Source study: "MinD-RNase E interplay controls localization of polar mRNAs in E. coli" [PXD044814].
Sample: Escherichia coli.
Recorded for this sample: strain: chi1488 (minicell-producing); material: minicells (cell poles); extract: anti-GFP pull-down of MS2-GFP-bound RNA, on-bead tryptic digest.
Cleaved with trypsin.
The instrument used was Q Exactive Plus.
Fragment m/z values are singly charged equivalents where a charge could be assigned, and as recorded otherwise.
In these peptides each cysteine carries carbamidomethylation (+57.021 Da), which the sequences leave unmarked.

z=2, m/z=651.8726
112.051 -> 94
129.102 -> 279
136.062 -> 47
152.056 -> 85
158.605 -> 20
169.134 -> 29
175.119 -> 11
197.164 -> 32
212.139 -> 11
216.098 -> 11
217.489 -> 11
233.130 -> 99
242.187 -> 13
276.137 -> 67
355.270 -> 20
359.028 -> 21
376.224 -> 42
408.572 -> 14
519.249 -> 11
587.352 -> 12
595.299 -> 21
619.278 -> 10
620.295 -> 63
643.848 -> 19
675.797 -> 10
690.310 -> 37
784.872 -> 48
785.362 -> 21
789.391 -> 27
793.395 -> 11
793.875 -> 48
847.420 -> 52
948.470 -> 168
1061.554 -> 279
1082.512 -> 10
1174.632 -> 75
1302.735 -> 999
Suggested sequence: KIITNLTEGASR - confident
Calculated monoisotopic mass: 1301.7303 Da
Mass error: +0.3 ppm
Backbone bonds with an ion: 7 of 11
Protein's organism: Escherichia coli
Precursor neutral mass: 1301.731 Da
Order not fixed by the main ion series: N5-L6, E8-S11
Assignments: 175.12 = y1, 216.10 = internal GAS, 242.19 = b2, 355.27 = b3, 519.25 = y5, 620.30 = y6, 847.42 = y8, 948.47 = y9, 1061.55 = y10, 1174.63 = y11, 1302.74 = p